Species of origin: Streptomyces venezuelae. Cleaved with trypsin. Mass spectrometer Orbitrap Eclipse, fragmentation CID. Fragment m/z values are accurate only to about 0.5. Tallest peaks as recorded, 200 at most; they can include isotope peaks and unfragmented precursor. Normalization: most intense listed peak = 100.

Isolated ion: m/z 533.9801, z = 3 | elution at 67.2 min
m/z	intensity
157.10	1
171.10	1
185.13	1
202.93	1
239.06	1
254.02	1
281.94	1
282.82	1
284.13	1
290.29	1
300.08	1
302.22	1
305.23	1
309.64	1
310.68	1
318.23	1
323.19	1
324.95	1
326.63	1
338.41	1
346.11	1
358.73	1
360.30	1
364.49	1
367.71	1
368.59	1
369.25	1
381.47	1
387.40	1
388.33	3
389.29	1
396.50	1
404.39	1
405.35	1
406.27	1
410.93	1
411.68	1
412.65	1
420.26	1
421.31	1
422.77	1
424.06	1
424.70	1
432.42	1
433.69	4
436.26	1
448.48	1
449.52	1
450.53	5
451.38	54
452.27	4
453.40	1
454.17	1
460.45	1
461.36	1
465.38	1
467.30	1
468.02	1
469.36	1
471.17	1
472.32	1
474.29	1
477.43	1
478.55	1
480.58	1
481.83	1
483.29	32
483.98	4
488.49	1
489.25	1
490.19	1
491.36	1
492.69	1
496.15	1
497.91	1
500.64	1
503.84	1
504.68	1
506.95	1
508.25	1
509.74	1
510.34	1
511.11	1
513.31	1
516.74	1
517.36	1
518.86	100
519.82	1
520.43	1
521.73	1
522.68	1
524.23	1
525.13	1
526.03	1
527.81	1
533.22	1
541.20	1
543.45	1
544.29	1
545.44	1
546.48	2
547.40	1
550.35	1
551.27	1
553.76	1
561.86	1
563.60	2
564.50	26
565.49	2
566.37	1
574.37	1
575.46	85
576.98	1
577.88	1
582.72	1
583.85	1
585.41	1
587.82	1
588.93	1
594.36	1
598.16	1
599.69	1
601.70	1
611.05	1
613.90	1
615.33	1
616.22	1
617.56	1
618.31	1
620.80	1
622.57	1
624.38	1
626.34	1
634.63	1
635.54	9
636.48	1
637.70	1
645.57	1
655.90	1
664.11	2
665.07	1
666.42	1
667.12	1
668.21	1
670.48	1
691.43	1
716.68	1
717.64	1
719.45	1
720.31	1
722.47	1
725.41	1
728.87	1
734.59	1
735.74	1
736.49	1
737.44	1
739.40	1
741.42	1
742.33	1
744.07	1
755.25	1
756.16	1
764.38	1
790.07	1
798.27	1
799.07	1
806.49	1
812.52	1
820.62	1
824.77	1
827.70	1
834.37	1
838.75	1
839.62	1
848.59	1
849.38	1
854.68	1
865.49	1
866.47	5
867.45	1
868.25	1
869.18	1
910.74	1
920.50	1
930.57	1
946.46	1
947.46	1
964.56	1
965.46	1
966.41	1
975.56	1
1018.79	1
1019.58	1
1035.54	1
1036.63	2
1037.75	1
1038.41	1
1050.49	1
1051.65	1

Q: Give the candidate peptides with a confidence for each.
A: (+304.21)-METAEVALK(+304.21) [secure]

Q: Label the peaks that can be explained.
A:
451.38: y1
564.50: y2
635.54: y3
866.47: b5
433.69: b5^2
483.29: b6^2
1036.63: b7
575.46: b8^2
452.27: y1 iso1
565.49: y2 iso1
636.48: y3 iso1
867.45: b5 iso1
1037.75: b7 iso1

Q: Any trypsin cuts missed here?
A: No site was missed.